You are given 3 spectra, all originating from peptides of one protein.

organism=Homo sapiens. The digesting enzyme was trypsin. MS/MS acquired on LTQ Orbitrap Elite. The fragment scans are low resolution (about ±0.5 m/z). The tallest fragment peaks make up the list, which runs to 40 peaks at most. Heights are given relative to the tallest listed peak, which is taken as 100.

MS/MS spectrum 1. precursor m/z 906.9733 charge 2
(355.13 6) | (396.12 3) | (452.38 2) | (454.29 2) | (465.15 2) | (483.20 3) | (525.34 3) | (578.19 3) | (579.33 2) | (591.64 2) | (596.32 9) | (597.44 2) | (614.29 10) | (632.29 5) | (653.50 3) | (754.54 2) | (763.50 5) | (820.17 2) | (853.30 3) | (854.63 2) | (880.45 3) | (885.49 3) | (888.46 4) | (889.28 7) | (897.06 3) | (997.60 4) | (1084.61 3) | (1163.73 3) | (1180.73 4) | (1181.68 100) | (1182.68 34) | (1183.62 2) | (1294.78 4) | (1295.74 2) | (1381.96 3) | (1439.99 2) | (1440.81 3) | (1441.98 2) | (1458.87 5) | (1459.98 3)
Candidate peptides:
- SSISGSLPSSGSLQAVSSR(+6) (very high)
Labelled peaks:
ion	m/z
y3	355.13
y4	454.29
y5	525.34
y12++	591.64
b7-H2O	614.29
b7	632.29
y6	653.50
y16++	763.50
y17++	820.17
b10-H2O	885.49
y10	997.60
y11	1084.61
y12-H2O	1163.73
y12	1181.68
y12 isotope	1182.68
y13	1294.78
y13 isotope	1295.74
y14	1381.96
b16-H2O	1440.81
b16-H2O isotope	1441.98
b16	1458.87
b16 isotope	1459.98

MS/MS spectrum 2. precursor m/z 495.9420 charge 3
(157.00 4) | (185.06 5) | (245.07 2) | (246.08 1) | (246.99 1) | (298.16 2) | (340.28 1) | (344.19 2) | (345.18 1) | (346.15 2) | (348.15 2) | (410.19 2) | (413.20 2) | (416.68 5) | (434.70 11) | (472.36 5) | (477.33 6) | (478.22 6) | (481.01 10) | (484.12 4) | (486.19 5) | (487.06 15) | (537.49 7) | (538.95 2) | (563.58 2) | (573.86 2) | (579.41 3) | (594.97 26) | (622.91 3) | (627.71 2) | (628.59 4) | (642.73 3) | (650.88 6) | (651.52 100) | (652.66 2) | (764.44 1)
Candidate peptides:
- ALLDLQGHLDAASR(+6) (very high)
Labelled peaks:
ion	m/z
a2	157.00
b2	185.06
y8++	416.68
y12+++	434.70
y9++	481.01
y10++	537.49
b10++	538.95
y11++	594.97
y12++	651.52

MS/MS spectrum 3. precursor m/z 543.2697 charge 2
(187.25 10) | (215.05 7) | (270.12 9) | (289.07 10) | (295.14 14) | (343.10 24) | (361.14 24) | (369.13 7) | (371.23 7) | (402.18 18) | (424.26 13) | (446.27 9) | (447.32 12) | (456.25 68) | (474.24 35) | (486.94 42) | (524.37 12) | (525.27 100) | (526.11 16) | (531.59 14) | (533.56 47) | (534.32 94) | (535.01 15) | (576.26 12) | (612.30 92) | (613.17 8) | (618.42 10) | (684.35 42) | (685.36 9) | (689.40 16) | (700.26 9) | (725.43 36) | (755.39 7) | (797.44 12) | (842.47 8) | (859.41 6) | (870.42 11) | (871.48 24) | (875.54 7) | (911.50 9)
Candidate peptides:
- SSWLSTEGGR(+6) (very high)
Labelled peaks:
ion	m/z
y3	295.14
b3-H2O	343.10
b3	361.14
y4	424.26
a4	446.27
y8-H2O++	447.32
b4-H2O or y8++	456.25
b4	474.24
y5	525.27
y5 isotope	526.11
parent-H2O++	534.32
y6	612.30
y6 isotope	613.17
y7	725.43
y8	911.50

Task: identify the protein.
Rab11 family-interacting protein 5 (RAB11FIP5, Q9BXF6).

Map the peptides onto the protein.
SSWLSTEGGR (282-291), ALLDLQGHLDAASR (320-333), SSISGSLPSSGSLQAVSSR (356-374).

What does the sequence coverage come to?
The peptides include 43 of the 653 residues of the protein (7%).